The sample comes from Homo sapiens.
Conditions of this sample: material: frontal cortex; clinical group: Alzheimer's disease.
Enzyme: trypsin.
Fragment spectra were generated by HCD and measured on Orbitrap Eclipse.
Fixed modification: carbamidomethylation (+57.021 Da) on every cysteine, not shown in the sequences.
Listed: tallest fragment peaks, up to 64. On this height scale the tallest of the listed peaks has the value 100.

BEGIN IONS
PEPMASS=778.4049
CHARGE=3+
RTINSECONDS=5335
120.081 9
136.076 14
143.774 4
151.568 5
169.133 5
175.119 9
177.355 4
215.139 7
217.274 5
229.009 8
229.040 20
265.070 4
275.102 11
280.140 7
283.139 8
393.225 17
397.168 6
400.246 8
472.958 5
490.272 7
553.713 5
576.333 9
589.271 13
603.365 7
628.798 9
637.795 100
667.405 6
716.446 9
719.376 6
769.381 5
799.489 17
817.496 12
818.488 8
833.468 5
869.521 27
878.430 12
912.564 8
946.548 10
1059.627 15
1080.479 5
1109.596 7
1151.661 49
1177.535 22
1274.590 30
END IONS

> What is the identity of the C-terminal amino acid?
R, that is, arginine.

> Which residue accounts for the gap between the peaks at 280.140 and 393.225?
Observed difference: 113.085. Matching residue: leucine or isoleucine (L/I). Residue mass: 113.084.

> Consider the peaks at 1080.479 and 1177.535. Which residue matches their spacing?
Subtraction gives 97.056, which matches the residue mass of proline (P) (97.053).

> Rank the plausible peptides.
1. AAHLPLLTIEPPSDSSVDLSDR 0.99

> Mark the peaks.
175.119 y1; 215.139 int. LT; 280.140 b3; 393.225 b4; 400.246 b8-H2O(2+); 490.272 b5; 589.271 y11(2+); 603.365 b6; 628.798 y12-H2O(2+); 637.795 y12(2+); 667.405 int. PLLTIE; 716.446 b7; 799.489 b8-H2O; 817.496 b8; 878.430 y8; 912.564 b9-H2O; 1059.627 b10; 1080.479 y10; 1177.535 y11; 1274.590 y12

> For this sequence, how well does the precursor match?
Theory gives m/z 778.4043; the error is then +0.8 ppm.

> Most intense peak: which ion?
m/z 637.795 is y12(2+): the last 12 residues (PPSDSSVDLSDR), charge 2+.

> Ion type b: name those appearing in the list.
b3, b4, b5, b6, b7, b8 and b10.

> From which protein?
IQ motif and SEC7 domain-containing protein 2 (IQSEC2, Q5JU85), residues 588 to 609.